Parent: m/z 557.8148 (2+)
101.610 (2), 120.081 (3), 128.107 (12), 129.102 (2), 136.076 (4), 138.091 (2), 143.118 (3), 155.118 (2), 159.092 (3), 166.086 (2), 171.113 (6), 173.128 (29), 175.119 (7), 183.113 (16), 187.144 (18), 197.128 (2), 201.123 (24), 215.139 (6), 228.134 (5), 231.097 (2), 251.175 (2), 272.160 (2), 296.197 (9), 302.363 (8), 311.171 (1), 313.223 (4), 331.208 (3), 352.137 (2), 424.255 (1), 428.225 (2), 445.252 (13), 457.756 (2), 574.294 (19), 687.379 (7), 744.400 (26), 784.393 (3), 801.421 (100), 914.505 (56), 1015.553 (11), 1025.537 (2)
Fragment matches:
175.12 y1 +R
331.21 y3 +GV
445.25 y4 +N
574.29 y5 +E
687.38 y6 +L
744.40 y7 +G
801.42 y8 +G
914.51 y9 +L
457.76 y9++
1015.55 y10 +T
201.12 b2 +VT
428.23 y4-NH3
784.39 y8-NH3
183.11 b2-H2O
296.20 b3-H2O
173.13 a2
143.12 internal LG-CO
171.11 internal LG
187.14 internal TL-CO
197.13 internal TL-H2O
215.14 internal TL
228.13 internal LGG
272.16 internal TLG
Putative peptide: VTLGGLENGVR
Certainty: 99%
Alternatives: nothing close
Mods: none | Elemental formula: C47H83N15O16 | Calculated mass: 1113.6142 Da | Matched intensity: 87% | Cleavages seen: 9 of 10 | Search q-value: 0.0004 | Measured neutral mass: 1113.615 Da

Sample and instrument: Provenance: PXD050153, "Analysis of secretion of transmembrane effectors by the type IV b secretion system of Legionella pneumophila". The sample derives from Legionella pneumophila. Proteins were proteolysed with trypsin. Instrument: Q Exactive (fragmentation by HCD).